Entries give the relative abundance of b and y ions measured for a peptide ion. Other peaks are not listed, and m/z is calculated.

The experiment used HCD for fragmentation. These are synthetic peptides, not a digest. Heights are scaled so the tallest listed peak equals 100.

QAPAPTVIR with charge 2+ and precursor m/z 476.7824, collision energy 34
* 175.119 (21) y1
* 200.103 (9) b2
* 288.203 (5) y2
* 293.190 (23) y5^2+
* 297.156 (2) b3
* 328.708 (1) y6^2+
* 377.235 (4) y7^2+
* 387.271 (4) y3
* 488.319 (9) y4
* 585.372 (60) y5
* 656.409 (15) y6
* 753.462 (100) y7
* 824.499 (3) y8

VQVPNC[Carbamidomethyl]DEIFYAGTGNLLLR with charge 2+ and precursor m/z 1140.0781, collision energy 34
* 175.119 (30) y1
* 228.134 (100) b2
* 288.203 (9) y2
* 327.203 (11) b3
* 685.436 (11) y6
* 786.483 (5) y7
* 843.505 (36) y8
* 914.542 (46) y9
* 1077.605 (40) y10
* 1224.674 (60) y11
* 1337.758 (15) y12
* 1466.800 (7) y13
* 1952.953 (8) y17

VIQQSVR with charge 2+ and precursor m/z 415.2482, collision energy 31
* 175.119 (15) y1
* 213.160 (17) b2
* 245.143 (1) y4^2+
* 274.187 (2) y2
* 309.172 (2) y5^2+
* 341.218 (2) b3
* 361.219 (13) y3
* 365.714 (2) y6^2+
* 489.278 (21) y4
* 556.309 (1) b5
* 617.337 (100) y5
* 655.377 (1) b6
* 730.421 (13) y6

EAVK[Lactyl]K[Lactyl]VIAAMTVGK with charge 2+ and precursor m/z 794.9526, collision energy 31
* 147.113 (70) y1
* 201.087 (85) b2
* 204.134 (29) y2
* 300.155 (9) b3
* 303.203 (35) y3
* 339.186 (10) y7^2+
* 404.250 (23) y4
* 492.292 (9) b8^2+
* 535.291 (43) y5
* 606.328 (46) y6
* 643.855 (13) b11^2+
* 677.365 (63) y7
* 693.389 (9) b12^2+
* 700.388 (22) b5
* 730.431 (3) y13^2+
* 790.449 (68) y8
* 889.518 (100) y9
* 983.577 (8) b8
* 1054.614 (5) b9
* 1089.634 (73) y10
* 1289.750 (36) y11
* 1388.818 (6) y12

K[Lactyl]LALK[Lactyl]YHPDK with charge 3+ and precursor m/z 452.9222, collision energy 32
* 147.113 (51) y1
* 180.100 (2) y3^2+
* 248.629 (6) y4^2+
* 262.140 (13) y2
* 314.207 (41) b2
* 330.161 (2) y5^2+
* 359.193 (100) y3
* 385.245 (52) b3
* 430.219 (30) y6^2+
* 486.761 (50) y7^2+
* 496.251 (17) y4
* 498.329 (10) b4
* 499.787 (2) b7^2+
* 522.280 (54) y8^2+
* 548.313 (8) b8^2+
* 578.822 (15) y9^2+
* 605.827 (1) b9^2+
* 659.315 (44) y5
* 698.445 (1) b5
* 859.431 (50) y6
* 861.508 (3) b6
* 972.515 (14) y7
* 1043.552 (9) y8

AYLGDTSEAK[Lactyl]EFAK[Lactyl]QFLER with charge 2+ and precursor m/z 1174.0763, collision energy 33
* 175.119 (41) y1
* 235.108 (54) b2
* 304.162 (19) y2
* 348.192 (9) b3
* 405.213 (3) b4
* 417.246 (25) y3
* 520.240 (4) b5
* 564.314 (34) y4
* 619.283 (5) b11^2+
* 621.288 (6) b6
* 692.373 (38) y5
* 837.362 (4) b8
* 892.489 (48) y6
* 908.400 (6) b9
* 963.526 (51) y7
* 1110.594 (79) y8
* 1239.637 (100) y9
* 1439.753 (63) y10
* 1510.790 (64) y11
* 1639.833 (24) y12
* 1726.865 (29) y13
* 1827.912 (13) y14
* 1942.939 (6) y15
* 1999.961 (8) y16

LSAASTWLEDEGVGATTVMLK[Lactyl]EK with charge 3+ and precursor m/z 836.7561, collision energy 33
* 147.113 (19) y1
* 201.123 (18) b2
* 272.160 (16) b3
* 276.155 (17) y2
* 343.198 (16) b4
* 430.230 (9) b5
* 476.271 (66) y3
* 531.277 (7) b6
* 589.356 (49) y4
* 717.357 (13) b7
* 720.396 (96) y5
* 819.464 (68) y6
* 830.441 (8) b8
* 920.512 (52) y7
* 1021.560 (63) y8
* 1074.510 (9) b10
* 1092.597 (19) y9
* 1149.618 (100) y10
* 1248.687 (7) y11
* 1260.574 (18) b12
* 1305.708 (12) y12
* 1549.778 (5) y14

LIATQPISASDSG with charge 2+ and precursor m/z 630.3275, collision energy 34
* 163.071 (98) y2
* 227.175 (100) b2
* 278.098 (12) y3
* 298.213 (37) b3
* 365.130 (16) y4
* 399.260 (20) b4
* 436.167 (7) y5
* 523.199 (20) y6
* 527.319 (36) b5
* 624.372 (17) b6
* 733.336 (43) y8

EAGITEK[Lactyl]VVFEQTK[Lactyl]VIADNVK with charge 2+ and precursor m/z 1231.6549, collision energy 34
* 147.113 (50) y1
* 201.087 (33) b2
* 258.108 (68) b3
* 360.224 (53) y3
* 371.193 (40) b4
* 475.251 (77) y4
* 546.288 (100) y5
* 659.372 (48) y6
* 758.441 (51) y7
* 1988.059 (48) b17

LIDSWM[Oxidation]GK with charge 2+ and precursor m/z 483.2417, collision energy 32
* 147.113 (9) y1
* 204.134 (8) y2
* 227.175 (28) b2
* 342.202 (4) b3
* 351.170 (15) y3
* 537.249 (9) y4
* 615.314 (2) b5
* 624.281 (16) y5
* 739.308 (100) y6
* 762.349 (1) b6
* 852.392 (19) y7

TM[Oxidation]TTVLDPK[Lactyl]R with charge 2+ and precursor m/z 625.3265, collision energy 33
* 175.119 (20) y1
* 249.090 (36) b2
* 350.138 (8) b3
* 451.186 (3) b4
* 472.288 (100) y3
* 501.285 (1) y8^2+
* 550.254 (1) b5
* 587.315 (19) y4
* 700.399 (41) y5
* 799.467 (24) y6
* 900.515 (31) y7
* 1001.563 (58) y8

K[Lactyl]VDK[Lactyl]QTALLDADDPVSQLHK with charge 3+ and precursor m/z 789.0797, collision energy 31
* 147.113 (33) y1
* 208.113 (1) b3^2+
* 284.172 (58) y2
* 300.192 (51) b2
* 356.211 (2) y6^2+
* 372.200 (19) b5^2+
* 397.256 (29) y3
* 404.737 (19) y7^2+
* 415.219 (51) b3
* 422.724 (24) b6^2+
* 458.243 (44) b7^2+
* 462.251 (29) y8^2+
* 514.785 (3) b8^2+
* 525.314 (12) y4
* 555.283 (18) y10^2+
* 571.327 (10) b9^2+
* 612.346 (47) y5
* 612.796 (10) y11^2+
* 615.335 (30) b4
* 669.338 (20) y12^2+
* 711.415 (9) y6
* 725.880 (9) y13^2+
* 743.393 (21) b5
* 761.399 (9) y14^2+
* 808.468 (100) y7
* 811.923 (3) y15^2+
* 844.441 (25) b6
* 877.446 (2) b15^2+
* 915.478 (65) b7
* 923.495 (15) y8
* 1028.562 (21) b8
* 1033.524 (25) y18^2+
* 1038.521 (61) y9
* 1041.534 (2) b18^2+
* 1109.559 (22) y10
* 1141.646 (4) b9
* 1224.585 (59) y11
* 1337.670 (18) y12
* 1450.754 (9) y13
* 1521.791 (12) y14
* 1750.897 (1) y16